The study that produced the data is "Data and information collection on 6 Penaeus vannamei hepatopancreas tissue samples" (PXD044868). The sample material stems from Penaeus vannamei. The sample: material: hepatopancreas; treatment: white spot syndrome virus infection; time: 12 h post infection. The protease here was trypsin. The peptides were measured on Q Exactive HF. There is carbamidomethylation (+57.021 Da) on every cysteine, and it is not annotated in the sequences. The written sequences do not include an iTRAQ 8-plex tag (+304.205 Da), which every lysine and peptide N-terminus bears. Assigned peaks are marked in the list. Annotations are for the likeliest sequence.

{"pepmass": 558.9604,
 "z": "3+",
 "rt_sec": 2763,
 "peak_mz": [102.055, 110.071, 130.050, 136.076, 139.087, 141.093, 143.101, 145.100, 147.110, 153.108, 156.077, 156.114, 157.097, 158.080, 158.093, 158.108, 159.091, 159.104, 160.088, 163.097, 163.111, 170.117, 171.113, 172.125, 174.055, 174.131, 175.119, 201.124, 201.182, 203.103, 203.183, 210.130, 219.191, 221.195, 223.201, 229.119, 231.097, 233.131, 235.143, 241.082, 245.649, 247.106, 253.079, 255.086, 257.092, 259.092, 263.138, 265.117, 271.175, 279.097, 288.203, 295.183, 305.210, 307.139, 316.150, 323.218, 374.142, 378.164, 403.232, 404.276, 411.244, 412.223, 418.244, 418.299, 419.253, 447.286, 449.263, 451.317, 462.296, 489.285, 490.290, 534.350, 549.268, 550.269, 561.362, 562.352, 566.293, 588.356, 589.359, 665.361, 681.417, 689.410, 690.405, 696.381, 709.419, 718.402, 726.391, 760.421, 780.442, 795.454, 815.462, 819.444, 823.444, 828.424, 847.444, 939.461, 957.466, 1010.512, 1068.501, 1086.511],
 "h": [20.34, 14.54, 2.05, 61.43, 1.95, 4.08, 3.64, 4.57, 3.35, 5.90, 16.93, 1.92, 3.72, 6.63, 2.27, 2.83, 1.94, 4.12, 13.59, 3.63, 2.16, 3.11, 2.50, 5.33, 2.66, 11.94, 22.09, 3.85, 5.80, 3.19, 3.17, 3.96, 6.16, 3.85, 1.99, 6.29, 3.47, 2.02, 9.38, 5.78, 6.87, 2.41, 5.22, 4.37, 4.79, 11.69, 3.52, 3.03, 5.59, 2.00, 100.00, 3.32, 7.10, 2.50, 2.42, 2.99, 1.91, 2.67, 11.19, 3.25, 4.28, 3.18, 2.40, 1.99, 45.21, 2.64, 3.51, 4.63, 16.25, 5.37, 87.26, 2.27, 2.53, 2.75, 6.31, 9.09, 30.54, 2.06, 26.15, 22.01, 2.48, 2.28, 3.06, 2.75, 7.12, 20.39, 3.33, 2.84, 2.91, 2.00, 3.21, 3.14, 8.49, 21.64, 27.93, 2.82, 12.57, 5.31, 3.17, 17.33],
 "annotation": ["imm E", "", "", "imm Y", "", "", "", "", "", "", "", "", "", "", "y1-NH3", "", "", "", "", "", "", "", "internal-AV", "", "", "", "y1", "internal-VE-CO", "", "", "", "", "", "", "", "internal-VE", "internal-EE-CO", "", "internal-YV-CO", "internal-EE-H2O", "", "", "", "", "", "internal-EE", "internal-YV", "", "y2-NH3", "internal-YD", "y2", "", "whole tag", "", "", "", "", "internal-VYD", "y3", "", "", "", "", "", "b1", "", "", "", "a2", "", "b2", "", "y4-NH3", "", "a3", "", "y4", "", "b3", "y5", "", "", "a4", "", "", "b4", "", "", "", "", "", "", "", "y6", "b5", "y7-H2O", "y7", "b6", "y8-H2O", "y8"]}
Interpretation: NAVEEYVYDIR
Estimated confidence: 0.99
Modified residues: only the fixed ones; Elemental formula: C68[13C]7H115N18[15N]O24; Theoretical neutral mass: 1673.8568 Da; Precursor mass error: +1.6 ppm; Intensity explained: 69%; Cleavages seen: 10 of 10; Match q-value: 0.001; Protein: Heat shock protein (C7M84_002199, A0A3R7MCL9); Residues: 306-316; Neutral mass: 1673.859 Da